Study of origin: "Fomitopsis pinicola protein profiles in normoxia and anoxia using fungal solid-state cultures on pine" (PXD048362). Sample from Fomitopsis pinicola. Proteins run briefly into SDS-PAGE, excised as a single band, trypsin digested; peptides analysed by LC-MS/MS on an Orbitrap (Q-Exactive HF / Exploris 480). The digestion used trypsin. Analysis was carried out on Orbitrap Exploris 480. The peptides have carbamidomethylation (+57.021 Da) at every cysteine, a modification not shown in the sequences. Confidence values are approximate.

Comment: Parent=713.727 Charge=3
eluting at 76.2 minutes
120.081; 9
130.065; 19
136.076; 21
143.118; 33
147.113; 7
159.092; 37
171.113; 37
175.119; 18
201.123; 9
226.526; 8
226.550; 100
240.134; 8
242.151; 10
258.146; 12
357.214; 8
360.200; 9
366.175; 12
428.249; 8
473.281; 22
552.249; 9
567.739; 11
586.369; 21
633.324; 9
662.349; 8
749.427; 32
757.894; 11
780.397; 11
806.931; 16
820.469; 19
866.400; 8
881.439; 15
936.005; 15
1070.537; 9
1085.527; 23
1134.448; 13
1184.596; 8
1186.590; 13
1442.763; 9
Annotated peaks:
171.11 b2
143.12 a2
806.93 y16^2
258.15 y2-H2O
1070.54 y10
1442.76 y14
428.25 b5
662.35 y6
357.21 b4
147.11 y1
Interpretation: VAVSAVVASTALHASILADSEK, very likely, 90%
Share of listed intensity explained: 23%
Bonds covered: 8 of 21
Source protein: DAGKc domain-containing protein (FOMPIDRAFT_1119427, S8EF27)
Location: 166-187
Precursor neutral mass: 2138.159 Da
Looks chimeric with: DLHWHNDSEWAYILQGR [z=3] - y1 175.12, y3 360.20, b3 366.18, y4 473.28, y5 586.37, y6 749.43, y7 820.47